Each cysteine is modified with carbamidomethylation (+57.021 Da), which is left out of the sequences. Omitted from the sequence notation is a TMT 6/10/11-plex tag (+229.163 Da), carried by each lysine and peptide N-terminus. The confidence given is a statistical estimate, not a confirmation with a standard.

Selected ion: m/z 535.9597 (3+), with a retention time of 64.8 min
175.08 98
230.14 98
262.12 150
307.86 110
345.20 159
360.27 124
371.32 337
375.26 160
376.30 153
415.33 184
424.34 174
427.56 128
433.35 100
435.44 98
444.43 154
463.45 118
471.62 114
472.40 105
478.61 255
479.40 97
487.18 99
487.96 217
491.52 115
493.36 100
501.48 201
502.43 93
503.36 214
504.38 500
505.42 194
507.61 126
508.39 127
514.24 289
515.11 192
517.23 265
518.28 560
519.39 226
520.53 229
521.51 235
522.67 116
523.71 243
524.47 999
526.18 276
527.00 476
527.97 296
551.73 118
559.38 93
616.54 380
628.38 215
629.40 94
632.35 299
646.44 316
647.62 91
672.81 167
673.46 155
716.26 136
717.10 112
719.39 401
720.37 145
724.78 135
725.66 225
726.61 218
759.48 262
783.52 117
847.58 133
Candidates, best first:
1) ESLSIQSQELSR [near certain, 99%]
Elemental formula: C64[13C]4H117N18[15N]O25
Calculated monoisotopic mass: 1604.8573 Da
Precursor error: +0.0 ppm
Precursor neutral mass: 1604.857 Da
Peak identities:
524.47  y9^2+
504.38  y4
719.39  y6
616.54  b9^2+
646.44  b4
632.35  y5
759.48  b5
487.96  b7^2+
628.38  b4-H2O
505.42  y4 isotope
424.34  y7^2+
672.81  b10^2+
375.26  y3
444.43  b6^2+
262.12  y2
720.37  y6 isotope
360.27  y6^2+
551.73  b8^2+
175.08  y1
629.40  b4-H2O isotope
559.38  b3
647.62  b4 isotope

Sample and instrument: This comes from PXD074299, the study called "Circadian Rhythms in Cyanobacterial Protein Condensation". Sampled organism(s): Synechococcus elongatus PCC 7942 = FACHB-805. Sample conditions: strain: PCC 7942; time: dawn; extract: insoluble pellet fraction. Proteins were subjected to digestion with trypsin. MS instrument: Orbitrap Fusion Lumos | fragmentation: CID. Low-resolution MS/MS; allow 0.5 m/z on fragment masses.